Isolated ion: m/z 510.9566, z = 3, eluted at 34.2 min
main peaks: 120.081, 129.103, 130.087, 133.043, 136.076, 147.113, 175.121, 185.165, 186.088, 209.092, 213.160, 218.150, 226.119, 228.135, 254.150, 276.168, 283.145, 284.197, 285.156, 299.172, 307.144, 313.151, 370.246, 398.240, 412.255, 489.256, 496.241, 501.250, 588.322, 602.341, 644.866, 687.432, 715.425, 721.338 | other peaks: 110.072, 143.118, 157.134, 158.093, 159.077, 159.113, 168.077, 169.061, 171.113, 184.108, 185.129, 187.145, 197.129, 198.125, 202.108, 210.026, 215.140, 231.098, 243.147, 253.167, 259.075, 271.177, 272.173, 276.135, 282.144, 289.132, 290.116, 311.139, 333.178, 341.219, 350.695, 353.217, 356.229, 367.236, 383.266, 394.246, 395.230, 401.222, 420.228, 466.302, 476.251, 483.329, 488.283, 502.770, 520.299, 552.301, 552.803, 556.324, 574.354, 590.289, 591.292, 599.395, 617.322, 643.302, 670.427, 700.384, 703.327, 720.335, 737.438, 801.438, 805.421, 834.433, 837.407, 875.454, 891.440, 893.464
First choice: NKIAGFVTHLM[+15.9949]KR
Confidence: 90%
Chemical formula: C68H115N21O17S
Calculated monoisotopic mass: 1529.8501 Da
Precursor mass error: -1.4 ppm
Bond coverage: 6 of 12
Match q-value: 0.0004
Species: Ectocarpus siliculosus
Precursor neutral mass: 1529.848 Da
Peak identities:
| m/z | ion |
|---|---|
| 110.072 | immonium H |
| 120.081 | immonium F |
| 158.093 | y1-NH3 |
| 175.121 | y1 |
| 226.119 | b2-NH3 |
| 243.147 | b2 |
| 350.695 | y5²⁺ |
| 356.229 | b3 |
| 401.222 | y6²⁺ |
| 476.251 | b9-NH3²⁺ |
| 552.803 | y9²⁺ |
| 556.324 | y10-CH4SO²⁺ |
| 588.322 | y10²⁺ |
| 644.866 | y11²⁺ |
| 700.384 | y5 |
| 737.438 | y6-CH4SO |
| 801.438 | y6 |
Likely co-fragmented peptide: RFANLIC[+57.0215]K, 2+, precursor 511.28. Ions: y1 147.113, y2 307.144, y3 420.228, b4 489.256, b5 602.341, b6 715.425, b7 875.454

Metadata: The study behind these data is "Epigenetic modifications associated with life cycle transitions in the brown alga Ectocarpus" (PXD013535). Sample from Ectocarpus siliculosus. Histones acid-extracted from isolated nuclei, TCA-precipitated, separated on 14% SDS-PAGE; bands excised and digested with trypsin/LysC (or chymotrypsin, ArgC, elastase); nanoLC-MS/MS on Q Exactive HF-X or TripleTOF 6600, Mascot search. Sample conditions: strain: Ec32; material: histones from isolated nuclei; extract: acid-extracted histones, SDS-PAGE gel band, protease digest. Proteolysis: trypsin. The measurements used Q Exactive HF-X as the mass spectrometer and HCD for fragmentation.